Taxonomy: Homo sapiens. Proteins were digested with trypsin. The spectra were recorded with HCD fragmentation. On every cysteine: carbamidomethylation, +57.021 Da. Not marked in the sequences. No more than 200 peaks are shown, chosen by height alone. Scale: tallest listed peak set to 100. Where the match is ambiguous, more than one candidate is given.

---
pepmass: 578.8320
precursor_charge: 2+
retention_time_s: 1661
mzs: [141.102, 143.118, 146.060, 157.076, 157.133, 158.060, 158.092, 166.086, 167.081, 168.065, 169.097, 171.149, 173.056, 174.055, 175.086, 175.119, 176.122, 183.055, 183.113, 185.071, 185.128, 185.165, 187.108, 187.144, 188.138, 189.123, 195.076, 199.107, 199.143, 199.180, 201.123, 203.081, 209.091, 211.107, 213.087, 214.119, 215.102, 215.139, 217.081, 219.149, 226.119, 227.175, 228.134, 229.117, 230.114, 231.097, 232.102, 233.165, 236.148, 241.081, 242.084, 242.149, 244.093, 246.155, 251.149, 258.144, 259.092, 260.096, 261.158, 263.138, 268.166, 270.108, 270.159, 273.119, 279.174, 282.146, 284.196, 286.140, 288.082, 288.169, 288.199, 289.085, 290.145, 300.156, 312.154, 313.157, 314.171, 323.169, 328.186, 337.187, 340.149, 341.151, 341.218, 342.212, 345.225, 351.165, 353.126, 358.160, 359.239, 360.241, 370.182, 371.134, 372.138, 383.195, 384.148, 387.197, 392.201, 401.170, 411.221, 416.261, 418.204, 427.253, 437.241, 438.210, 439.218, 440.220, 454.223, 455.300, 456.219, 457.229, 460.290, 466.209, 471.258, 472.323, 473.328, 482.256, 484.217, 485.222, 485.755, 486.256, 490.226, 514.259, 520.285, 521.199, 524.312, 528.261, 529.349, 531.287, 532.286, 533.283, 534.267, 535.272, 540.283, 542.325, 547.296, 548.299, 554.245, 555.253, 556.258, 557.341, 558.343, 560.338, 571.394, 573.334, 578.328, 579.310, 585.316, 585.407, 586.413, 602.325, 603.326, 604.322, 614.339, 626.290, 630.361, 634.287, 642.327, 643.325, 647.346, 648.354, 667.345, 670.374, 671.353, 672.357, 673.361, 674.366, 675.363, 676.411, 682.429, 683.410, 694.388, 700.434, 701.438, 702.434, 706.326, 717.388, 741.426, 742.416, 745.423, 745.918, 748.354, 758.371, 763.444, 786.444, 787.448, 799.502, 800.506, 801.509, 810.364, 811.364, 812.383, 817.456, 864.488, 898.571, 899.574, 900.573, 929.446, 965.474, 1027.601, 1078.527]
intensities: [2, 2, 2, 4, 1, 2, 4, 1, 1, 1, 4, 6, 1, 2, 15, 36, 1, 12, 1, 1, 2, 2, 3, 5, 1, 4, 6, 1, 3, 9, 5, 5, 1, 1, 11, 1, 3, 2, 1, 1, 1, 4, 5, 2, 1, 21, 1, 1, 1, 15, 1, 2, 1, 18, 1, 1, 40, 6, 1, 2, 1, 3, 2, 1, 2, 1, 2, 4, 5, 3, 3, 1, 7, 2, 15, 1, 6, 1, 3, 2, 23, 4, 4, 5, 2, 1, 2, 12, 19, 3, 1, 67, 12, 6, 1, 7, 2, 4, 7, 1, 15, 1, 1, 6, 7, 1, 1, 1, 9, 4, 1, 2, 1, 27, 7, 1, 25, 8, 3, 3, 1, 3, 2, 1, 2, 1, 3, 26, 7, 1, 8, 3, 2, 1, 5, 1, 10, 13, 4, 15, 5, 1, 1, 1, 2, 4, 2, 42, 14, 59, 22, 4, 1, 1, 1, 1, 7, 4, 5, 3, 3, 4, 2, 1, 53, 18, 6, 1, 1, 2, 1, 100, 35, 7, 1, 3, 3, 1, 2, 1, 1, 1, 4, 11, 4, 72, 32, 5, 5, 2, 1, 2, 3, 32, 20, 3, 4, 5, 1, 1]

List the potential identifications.
Q(deam)EVVDLLLAR
Assignment confidence: confident, 99%

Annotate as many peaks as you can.
mz,ion
157.13,int LA-CO
158.09,y1-NH3
171.15,int VV-CO
175.12,y1
176.12,y1 13C
185.13,int LA
187.11,int VD-CO
199.14,int VV
199.18,int LL-CO
201.12,int EV-CO
211.11,int EV-H2O
215.10,int VD
227.18,int LL
229.12,int EV
231.10,a2
232.10,a2 13C
241.08,b2-H2O
242.08,b2-H2O 13C
246.16,y2
259.09,b2
260.10,b2 13C
314.17,int VVD
328.19,int EVV
340.15,b3-H2O
341.15,b3-H2O 13C
342.21,y3-NH3
358.16,b3
359.24,y3
360.24,y3 13C
427.25,int VVDL
439.22,b4-H2O
440.22,b4-H2O 13C
455.30,y4-NH3
457.23,b4
472.32,y4
473.33,y4 13C
554.25,b5-H2O
585.41,y5
586.41,y5 13C
682.43,y6-H2O
683.41,y6-NH3
700.43,y6
701.44,y6 13C
799.50,y7
800.51,y7 13C
801.51,y7 13C2
898.57,y8
899.57,y8 13C
900.57,y8 13C2

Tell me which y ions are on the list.
y1, y2, y3, y4, y5, y6, y7 and y8.

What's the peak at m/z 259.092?
That's b2 at m/z 259.092, in other words the first 2 residues (QE), charge 1+.

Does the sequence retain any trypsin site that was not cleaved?
None were missed.

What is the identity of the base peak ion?
The peak at m/z 700.434 is the ion y6, which here means the last 6 residues (DLLLAR), charge 1+.